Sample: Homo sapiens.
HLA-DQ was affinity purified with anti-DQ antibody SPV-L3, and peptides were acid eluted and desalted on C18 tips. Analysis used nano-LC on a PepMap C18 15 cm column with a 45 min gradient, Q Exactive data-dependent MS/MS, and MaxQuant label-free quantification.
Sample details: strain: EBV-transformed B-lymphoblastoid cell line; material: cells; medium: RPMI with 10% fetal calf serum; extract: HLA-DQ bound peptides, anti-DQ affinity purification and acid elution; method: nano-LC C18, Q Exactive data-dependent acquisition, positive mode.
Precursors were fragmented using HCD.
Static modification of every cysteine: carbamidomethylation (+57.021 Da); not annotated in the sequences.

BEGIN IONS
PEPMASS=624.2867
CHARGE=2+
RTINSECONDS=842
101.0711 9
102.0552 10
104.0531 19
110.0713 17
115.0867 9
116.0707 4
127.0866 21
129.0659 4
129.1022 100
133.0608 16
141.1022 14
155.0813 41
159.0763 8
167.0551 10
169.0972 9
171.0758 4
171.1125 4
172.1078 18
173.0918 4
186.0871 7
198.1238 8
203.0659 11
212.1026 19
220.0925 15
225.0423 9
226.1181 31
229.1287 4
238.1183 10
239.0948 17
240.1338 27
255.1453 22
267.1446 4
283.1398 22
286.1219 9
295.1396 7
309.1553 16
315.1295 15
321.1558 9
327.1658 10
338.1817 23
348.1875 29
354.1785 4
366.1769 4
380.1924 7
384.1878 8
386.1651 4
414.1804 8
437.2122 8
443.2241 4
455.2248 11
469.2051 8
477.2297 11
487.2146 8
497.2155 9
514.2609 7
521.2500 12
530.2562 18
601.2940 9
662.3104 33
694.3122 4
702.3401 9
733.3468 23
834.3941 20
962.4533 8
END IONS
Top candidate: MGPGATAGGAEKSN
Estimated confidence: almost certain
Next best: none close
Molecular formula: C49H82N16O20S; Matched intensity: 42%; Organism: Homo sapiens
Assigned peaks:
102.0552	imm E
104.0531	imm M
133.0608	y1
186.0871	int AGG
203.0659	y2-NH3
212.1026	int GPG
220.0925	y2
226.1181	int PGA
283.1398	int GPGA
286.1219	b3
315.1295	int GGAE
327.1658	int PGAT
348.1875	y3
414.1804	b5
455.2248	int PGATAG
477.2297	y4
497.2155	b6-H2O
521.2500	y12-H2O^2
530.2562	y12^2
662.3104	y7
733.3468	y8
834.3941	y9
962.4533	y11